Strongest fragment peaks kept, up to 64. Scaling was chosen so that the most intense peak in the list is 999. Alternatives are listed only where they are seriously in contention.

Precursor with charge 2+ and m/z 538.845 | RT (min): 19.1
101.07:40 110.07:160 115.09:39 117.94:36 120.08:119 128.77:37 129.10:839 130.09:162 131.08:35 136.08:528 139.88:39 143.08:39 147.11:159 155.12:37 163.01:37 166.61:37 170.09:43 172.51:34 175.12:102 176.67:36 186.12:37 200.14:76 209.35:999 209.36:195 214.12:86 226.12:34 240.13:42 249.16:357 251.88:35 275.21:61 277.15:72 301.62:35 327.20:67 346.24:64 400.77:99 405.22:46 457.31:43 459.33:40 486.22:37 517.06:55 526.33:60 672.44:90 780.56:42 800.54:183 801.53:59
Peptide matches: {"YLKNVIAKK": "high, 99%"}
Modified residues: none
Molecular formula: C51H89N13O12
Calculated mass: 1075.6754 Da
Intensity explained: 51%
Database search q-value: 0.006
Measured neutral mass: 1075.675 Da
Identified fragments:
129.10	y1-H2O
136.08	imm. Y
249.16	a2
800.54	y7
130.09	y1-NH3
147.11	y1
400.77	y7^2
672.44	y6
277.15	b2
327.20	int NVI
346.24	y3
275.21	y2
457.31	y8^2
459.33	y4

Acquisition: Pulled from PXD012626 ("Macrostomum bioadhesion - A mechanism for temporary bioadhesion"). Sample species: Macrostomum lignano. Conditions of this sample: strain: DV1. Protease: trypsin. The instrument in this experiment was Q Exactive; ions were fragmented by HCD.